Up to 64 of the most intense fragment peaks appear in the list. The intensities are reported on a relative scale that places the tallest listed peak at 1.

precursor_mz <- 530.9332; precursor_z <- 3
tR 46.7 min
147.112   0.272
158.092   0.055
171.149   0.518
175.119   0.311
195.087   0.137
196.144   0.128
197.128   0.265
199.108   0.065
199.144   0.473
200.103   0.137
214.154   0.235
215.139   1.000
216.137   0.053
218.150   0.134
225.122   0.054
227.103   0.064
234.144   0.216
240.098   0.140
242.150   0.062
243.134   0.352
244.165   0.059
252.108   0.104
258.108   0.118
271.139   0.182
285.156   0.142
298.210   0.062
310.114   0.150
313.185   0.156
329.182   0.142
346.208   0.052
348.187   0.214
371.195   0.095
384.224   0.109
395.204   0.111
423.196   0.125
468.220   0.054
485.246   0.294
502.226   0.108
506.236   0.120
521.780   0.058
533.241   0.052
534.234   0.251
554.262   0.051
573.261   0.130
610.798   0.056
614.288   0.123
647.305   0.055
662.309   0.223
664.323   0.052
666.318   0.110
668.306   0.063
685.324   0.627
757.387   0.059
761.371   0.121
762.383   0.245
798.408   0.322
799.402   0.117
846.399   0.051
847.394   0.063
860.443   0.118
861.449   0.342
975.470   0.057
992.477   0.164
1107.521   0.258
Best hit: LEQIDGHIAEHNSK [almost certain, 99%]
Modifications: none
Theoretical neutral mass: 1589.7798 Da
Error: -1.3 ppm
Share of listed intensity explained: 48%
Protein: Structural maintenance of chromosomes protein 4 (SMC4, Q9NTJ3)
Location: 1018-1031
Taxon: Homo sapiens
Precursor neutral mass: 1589.778 Da
Order taken from the database: L1-E2, D5-H7
Assigned peaks:
147.112   0.272 y1
158.092   0.055 ?
171.149   0.518 ?
175.119   0.311 ?
195.087   0.137 int. GH
196.144   0.128 ?
197.128   0.265 ?
199.108   0.065 ?
199.144   0.473 ?
200.103   0.137 ?
214.154   0.235 int. QI-CO
215.139   1.000 a2
216.137   0.053 ?
218.150   0.134 ?
225.122   0.054 b2-H2O
227.103   0.064 ?
234.144   0.216 y2
240.098   0.140 int. EQ-H2O
242.150   0.062 int. QI
243.134   0.352 b2
244.165   0.059 ?
252.108   0.104 int. HN
258.108   0.118 int. EQ
271.139   0.182 ?
285.156   0.142 ?
298.210   0.062 ?
310.114   0.150 int. DGH
313.185   0.156 ?
329.182   0.142 ?
346.208   0.052 ?
348.187   0.214 y3
371.195   0.095 b3
384.224   0.109 ?
395.204   0.111 ?
423.196   0.125 int. IDGH
468.220   0.054 y4-NH3
485.246   0.294 y4
502.226   0.108 ?
506.236   0.120 ?
521.780   0.058 ?
533.241   0.052 ?
534.234   0.251 ?
554.262   0.051 y10^2
573.261   0.130 ?
610.798   0.056 y11^2
614.288   0.123 y5
647.305   0.055 ?
662.309   0.223 ?
664.323   0.052 ?
666.318   0.110 y12-NH3^2
668.306   0.063 ?
685.324   0.627 y6
757.387   0.059 ?
761.371   0.121 ?
762.383   0.245 ?
798.408   0.322 y7
799.402   0.117 ?
846.399   0.051 ?
847.394   0.063 ?
860.443   0.118 ?
861.449   0.342 ?
975.470   0.057 y9-NH3
992.477   0.164 ?
1107.521   0.258 y10

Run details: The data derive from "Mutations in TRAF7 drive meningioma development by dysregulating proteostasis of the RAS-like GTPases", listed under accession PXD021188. The material is from Homo sapiens. Tryptic digests of meningeal cells; about 3 µg peptides on an Ultimate 3000 RSLCnano with in-house C18 column and 140 min gradient, coupled to a Q Exactive HF; data-dependent top-16 acquisition, positive mode, HCD. Experimental condition: material: primary meningeal cells; extract: tryptic digest, total proteome. Digestion: trypsin. Acquisition was done on Q Exactive HF.